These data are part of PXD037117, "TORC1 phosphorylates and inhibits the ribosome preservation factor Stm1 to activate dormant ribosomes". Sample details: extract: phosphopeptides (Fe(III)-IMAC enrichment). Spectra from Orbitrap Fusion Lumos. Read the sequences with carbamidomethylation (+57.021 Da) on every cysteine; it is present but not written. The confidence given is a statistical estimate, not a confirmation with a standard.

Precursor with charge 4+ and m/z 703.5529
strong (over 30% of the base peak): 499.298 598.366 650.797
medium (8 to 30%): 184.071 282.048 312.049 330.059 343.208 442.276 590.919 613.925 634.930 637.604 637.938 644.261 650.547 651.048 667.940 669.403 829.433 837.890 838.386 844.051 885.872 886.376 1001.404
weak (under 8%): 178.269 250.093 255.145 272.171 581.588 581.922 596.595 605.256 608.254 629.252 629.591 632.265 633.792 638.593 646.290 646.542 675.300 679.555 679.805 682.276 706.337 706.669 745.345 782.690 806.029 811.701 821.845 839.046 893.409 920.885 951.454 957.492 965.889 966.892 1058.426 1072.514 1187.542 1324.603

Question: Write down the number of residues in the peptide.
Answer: 26 residues in total.

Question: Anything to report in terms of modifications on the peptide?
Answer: Yes. Mods: phosphorylation on S3.

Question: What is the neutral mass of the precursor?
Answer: It comes to 2810.182 Da, via (m/z − 1.00728) × 4.

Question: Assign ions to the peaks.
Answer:
  499.298 y5
  598.366 y6
  669.403 y7
  844.051 y23+++
  343.208 y3
  838.386 y15++ M+1
  282.048 b3
  184.071 b3-H3PO4
  442.276 y4
  829.433 y8
  837.890 y15++
  811.701 y22+++
  706.669 y19+++ M+1
  782.690 y21+++
  272.171 y2
  957.492 y9
  1058.426 b20-H3PO4++
  255.145 y2-NH3
  951.454 y17++
  1324.603 y12
  1072.514 y10
  629.252 int PSNDSQ
  893.409 y16-NH3++
  706.337 y19+++
  1187.542 y11

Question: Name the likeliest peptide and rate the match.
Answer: GGS(+79.97)PSNDSQVQHNVHDDQCAVGVAPR
Confidence: highly likely
Lower-ranked matches: none in contention

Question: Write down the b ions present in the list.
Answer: b3.

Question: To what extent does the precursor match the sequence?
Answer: We calculate m/z 703.5530, so the error is -0.1 ppm.

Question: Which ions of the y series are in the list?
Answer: y2, y3, y4, y5, y6, y7, y8, y9, y10, y11, y12, y15, y17, y19, y21, y22 and y23.